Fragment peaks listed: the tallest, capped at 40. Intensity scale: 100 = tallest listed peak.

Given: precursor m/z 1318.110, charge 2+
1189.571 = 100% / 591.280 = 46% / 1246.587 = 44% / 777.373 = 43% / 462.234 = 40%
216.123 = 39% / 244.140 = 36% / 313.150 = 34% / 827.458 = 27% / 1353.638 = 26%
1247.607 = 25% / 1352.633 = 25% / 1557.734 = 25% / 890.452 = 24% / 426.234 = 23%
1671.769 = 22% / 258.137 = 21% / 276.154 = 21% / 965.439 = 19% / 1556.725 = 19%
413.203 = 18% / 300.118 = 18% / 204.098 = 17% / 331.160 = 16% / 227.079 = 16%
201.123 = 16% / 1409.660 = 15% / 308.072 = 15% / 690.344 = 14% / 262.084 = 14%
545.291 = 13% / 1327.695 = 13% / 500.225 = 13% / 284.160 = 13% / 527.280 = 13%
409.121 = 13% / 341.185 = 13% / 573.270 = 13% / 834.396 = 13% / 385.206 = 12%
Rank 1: [+57.0215]-SVSLTC[+57.0215]M[+15.9949]INGFYPSDISVEWEK (0.70)
Measured neutral mass: 2634.205 Da
Assigned peaks:
1189.571 = 100% [y10] / 591.280 = 46% [y4] / 1246.587 = 44% [?] / 777.373 = 43% [y6] / 462.234 = 40% [y3]
216.123 = 39% [?] / 244.140 = 36% [?] / 313.150 = 34% [b3-H2O] / 827.458 = 27% [?] / 1353.638 = 26% [y11 isotope]
1247.607 = 25% [?] / 1352.633 = 25% [y11] / 1557.734 = 25% [y13 isotope] / 890.452 = 24% [y7] / 426.234 = 23% [b4-H2O]
1671.769 = 22% [?] / 258.137 = 21% [?] / 276.154 = 21% [y2] / 965.439 = 19% [b8] / 1556.725 = 19% [y13]
413.203 = 18% [internal PSDI] / 300.118 = 18% [internal PSD] / 204.098 = 17% [?] / 331.160 = 16% [b3] / 227.079 = 16% [?]
201.123 = 16% [internal SL] / 1409.660 = 15% [?] / 308.072 = 15% [internal C[+57.0215]M[+15.9949]] / 690.344 = 14% [y5] / 262.084 = 14% [internal TC[+57.0215]]
545.291 = 13% [b5] / 1327.695 = 13% [?] / 500.225 = 13% [?] / 284.160 = 13% [?] / 527.280 = 13% [b5-H2O]
409.121 = 13% [internal TC[+57.0215]M[+15.9949]] / 341.185 = 13% [?] / 573.270 = 13% [y4-H2O] / 834.396 = 13% [?] / 385.206 = 12% [?]

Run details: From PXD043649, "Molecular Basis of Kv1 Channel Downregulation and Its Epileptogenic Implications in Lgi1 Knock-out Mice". This one is from Mus musculus. The sample: extract: anti-Kv1.2 immunoprecipitate (CHAPS-solubilised). The digest was prepared with trypsin. Instrument used: Q Exactive.